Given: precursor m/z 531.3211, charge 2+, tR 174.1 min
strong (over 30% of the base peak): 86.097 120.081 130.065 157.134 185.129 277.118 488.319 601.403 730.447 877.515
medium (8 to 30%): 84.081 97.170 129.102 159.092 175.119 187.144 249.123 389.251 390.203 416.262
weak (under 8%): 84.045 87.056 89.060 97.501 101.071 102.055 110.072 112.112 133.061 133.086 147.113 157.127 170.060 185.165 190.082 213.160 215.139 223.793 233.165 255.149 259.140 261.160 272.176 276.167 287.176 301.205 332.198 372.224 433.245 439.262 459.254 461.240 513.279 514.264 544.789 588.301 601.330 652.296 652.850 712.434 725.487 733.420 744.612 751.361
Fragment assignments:
y1 +R: 175.119
y2 +T: 276.167
y3 +L: 389.251
y4 +V: 488.319
y5 +I: 601.403
y5^2+: 301.205
y6 +E: 730.447
y7 +F: 877.515
y7^2+: 439.262
b2 +AI: 185.129
b3 +F: 332.198
b4 +E: 461.240
y2-17: 259.140
y3-17: 372.224
y6-18: 712.434
a2: 157.134
a4: 433.245
int(IV-28): 185.165
int(LT-28): 187.144
int(IV): 213.160
int(LT): 215.139
int(IF-28): 233.165
int(FE-28): 249.123
int(IF): 261.160
int(FE): 277.118
int(IFE): 390.203
imm(E-18): 84.045
imm(L/I): 86.097
imm(E): 102.055
imm(F): 120.081
ID: AIFEIVLTR (prob. 0.99)
Error: -0.4 ppm; Matched intensity: 79%; Protein match: U5 small nuclear ribonucleoprotein 200 kDa helicase (Brr2, Q9VUV9); Taxon: Drosophila melanogaster; Neutral mass: 1060.628 Da

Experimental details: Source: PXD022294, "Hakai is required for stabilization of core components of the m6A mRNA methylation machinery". The sample material stems from Drosophila melanogaster. Conditions of this sample: strain: S2R+; material: cells; genotype: control knockdown (lacZ dsRNA). Digestion enzyme: trypsin. Instrument = Q Exactive Plus; fragmentation = HCD.